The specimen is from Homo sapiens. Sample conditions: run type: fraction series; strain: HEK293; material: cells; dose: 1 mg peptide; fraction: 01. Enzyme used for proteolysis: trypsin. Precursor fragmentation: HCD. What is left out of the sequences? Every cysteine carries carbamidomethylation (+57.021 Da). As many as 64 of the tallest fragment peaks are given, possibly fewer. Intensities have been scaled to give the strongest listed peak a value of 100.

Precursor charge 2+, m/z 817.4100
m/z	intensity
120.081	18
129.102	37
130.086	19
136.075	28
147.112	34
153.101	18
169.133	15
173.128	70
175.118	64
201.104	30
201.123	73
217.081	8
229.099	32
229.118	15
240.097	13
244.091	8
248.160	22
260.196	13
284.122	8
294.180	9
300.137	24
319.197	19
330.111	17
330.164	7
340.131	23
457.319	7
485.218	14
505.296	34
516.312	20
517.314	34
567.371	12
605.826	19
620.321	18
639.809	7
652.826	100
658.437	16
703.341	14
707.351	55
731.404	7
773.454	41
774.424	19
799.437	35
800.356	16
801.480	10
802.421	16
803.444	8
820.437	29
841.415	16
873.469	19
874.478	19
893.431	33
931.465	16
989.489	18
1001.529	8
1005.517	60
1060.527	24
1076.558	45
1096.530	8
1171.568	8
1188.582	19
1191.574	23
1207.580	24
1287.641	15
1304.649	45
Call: SLEPMAGQLSN(+0.98)SVATK
Estimated probability: 90%
Chemical formula: C68H116N18O26S | Mass error: +1.6 ppm | Explained intensity: 51% | Bonds covered: 11 of 15 | Protein's organism: Homo sapiens | Order taken from the database: S1-L2, P4-M5, G7-Q8, S12-V13
Annotated peaks: 652.826 [y13++] | 201.123 [b2] | 173.128 [a2] | 1005.517 [y10] | 707.351 [y7] | 1304.649 [y13] | 1076.558 [y11] | 129.102 [y1-H2O] | 147.112 [y1] | 505.296 [y5] | 229.099 [int PM] | 201.104 [int PM-CO] | 820.437 [y8] | 300.137 [int PMA] | 248.160 [y2] | 130.086 [y1-NH3] | 319.197 [y3] | 620.321 [y6] | 931.465 [y9-NH3] | 802.421 [y8-H2O] | 485.218 [int PMAGQ] | 330.164 [b3]